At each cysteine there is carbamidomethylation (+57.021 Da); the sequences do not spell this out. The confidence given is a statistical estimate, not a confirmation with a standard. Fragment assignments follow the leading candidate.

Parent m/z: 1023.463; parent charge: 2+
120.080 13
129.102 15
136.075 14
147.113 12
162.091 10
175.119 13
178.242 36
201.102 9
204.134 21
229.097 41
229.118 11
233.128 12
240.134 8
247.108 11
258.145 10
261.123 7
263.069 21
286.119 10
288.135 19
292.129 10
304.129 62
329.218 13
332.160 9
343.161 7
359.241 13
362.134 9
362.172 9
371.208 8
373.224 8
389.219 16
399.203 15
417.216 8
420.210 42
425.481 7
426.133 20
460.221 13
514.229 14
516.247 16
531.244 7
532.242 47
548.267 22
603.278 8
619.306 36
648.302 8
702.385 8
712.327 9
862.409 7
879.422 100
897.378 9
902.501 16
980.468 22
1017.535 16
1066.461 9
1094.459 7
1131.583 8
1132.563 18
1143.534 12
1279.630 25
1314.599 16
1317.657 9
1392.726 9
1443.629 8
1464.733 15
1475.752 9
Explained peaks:
y1	147.11
y2	204.13
y4	420.21
y5	548.27
y6	619.31
y8	879.42
y9	980.47
y10	1143.53
y12	1314.60
y13	1443.63
b2	247.11
b3	304.13
b4	417.22
b5	532.24
b6	603.28
y1-H2O	129.10
y5-NH3	531.24
b2-H2O	229.10
b3-H2O	286.12
b4-H2O	399.20
b5-H2O	514.23
a1	162.09
a4	389.22
internal ID	229.12
internal PY-CO	233.13
internal PY	261.12
internal PYA	332.16
internal GGID	343.16
internal YTP	362.17
internal PYAQ	460.22
imm(F)	120.08
imm(Y)	136.08
Best hit: (+42.01)-FGGIDAEGNYTPYAQSEGK
Estimated probability: 80%
Close rivals: something else (20%)
Precursor neutral mass: 2044.911 Da

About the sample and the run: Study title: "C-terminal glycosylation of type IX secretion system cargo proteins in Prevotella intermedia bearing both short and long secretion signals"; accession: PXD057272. Sample organism: Prevotella intermedia ATCC 25611 = DSM 20706. Recorded for this sample: strain: ATCC 25611; medium: brain-heart infusion and tryptic soy broth with hemin, vitamin K and cysteine; time: 24 h growth. Digestion was done with trypsin. Instrument of acquisition: Orbitrap Fusion Lumos.